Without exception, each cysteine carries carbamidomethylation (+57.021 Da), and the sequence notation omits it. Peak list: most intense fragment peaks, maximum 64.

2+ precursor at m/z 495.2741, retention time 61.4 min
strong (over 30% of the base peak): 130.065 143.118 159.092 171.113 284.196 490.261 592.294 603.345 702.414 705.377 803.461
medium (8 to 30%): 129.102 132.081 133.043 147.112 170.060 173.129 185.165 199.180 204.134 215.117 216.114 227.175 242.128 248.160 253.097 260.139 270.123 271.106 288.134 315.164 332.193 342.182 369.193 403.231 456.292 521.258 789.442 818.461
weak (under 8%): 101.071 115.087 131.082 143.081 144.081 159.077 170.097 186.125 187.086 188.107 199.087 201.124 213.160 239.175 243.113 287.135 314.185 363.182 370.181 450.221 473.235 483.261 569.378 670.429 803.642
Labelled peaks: 147.112 [y1 +K], 204.134 [y2 +G], 332.193 [y3 +Q], 403.231 [y4 +A], 490.261 [y5 +S], 603.345 [y6 +I], 702.414 [y7 +V], 803.461 [y8 +T], 288.134 [b2 +WT], 129.102 [y1-H2O], 186.125 [y2-H2O], 314.185 [y3-H2O], 315.164 [y3-NH3], 473.235 [y5-NH3], 270.123 [b2-H2O], 369.193 [b3-H2O], 260.139 [a2], 131.082 [SA-CO internal], 159.077 [SA internal], 173.129 [TV-CO internal], 185.165 [VI-CO internal], 201.124 [TV internal], 213.160 [VI internal], 287.135 [SAQ internal], 101.071 [imm. Q], 159.092 [imm. W]
Candidate sequences:
- WTVISAQGK	0.99
Modifications: none | Calculated monoisotopic mass: 988.5342 Da | Precursor error: -0.5 ppm | Cleavages seen: 8 of 8 | Organism: Rhizobium johnstonii | Measured neutral mass: 988.534 Da | Residues the ladder does not order: none
Likely also present: GILIAASDTK, charge 2, m/z 494.79; its peaks: 171.113 [b2], 248.160 [y2], 284.196 [b3], 450.221 [y4], 521.258 [y5], 592.294 [y6], 705.377 [y7], 818.461 [y8]

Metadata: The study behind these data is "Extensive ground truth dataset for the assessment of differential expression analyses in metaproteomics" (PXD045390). Protease used: trypsin. Which instrument and fragmentation? Orbitrap Exploris 480 and HCD.